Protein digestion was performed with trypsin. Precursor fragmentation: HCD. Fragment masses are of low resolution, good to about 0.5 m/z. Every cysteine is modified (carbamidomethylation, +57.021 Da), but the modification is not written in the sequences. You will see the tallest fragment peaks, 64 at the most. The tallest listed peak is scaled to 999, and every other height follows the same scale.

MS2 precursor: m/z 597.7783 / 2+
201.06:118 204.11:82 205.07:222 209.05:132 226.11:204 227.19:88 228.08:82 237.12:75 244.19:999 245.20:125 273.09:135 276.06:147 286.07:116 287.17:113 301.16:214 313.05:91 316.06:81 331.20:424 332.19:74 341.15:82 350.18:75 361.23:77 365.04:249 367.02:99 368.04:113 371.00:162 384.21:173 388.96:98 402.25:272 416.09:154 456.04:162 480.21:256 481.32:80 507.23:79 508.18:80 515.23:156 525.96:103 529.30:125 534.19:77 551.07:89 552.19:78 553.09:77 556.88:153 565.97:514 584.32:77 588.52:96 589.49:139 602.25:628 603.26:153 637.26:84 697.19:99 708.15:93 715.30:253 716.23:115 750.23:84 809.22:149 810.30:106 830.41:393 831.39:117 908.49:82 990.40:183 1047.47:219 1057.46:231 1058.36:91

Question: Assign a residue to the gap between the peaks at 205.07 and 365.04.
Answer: The gap comes to 159.97. The residue that fits is cysteine (C) with carbamidomethylation, residue mass 160.03.

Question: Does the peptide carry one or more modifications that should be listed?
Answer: Yes, record oxidation on M1.

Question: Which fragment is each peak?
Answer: 205.07 = b2, 226.11 = y2-18, 244.19 = y2, 313.05 = y3-18, 331.20 = y3, 365.04 = b3, 384.21 = y4-18, 402.25 = y4, 480.21 = b4, 481.32 = b4 13C, 515.23 = y5, 584.32 = y6-18, 602.25 = y6, 603.26 = y6 13C, 715.30 = y7, 716.23 = y7 13C, 830.41 = y8, 831.39 = y8 13C, 990.40 = y9, 1047.47 = y10

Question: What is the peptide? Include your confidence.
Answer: M(ox)GCDISIASPK - 0.99

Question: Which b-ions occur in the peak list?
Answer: b2, b3 and b4.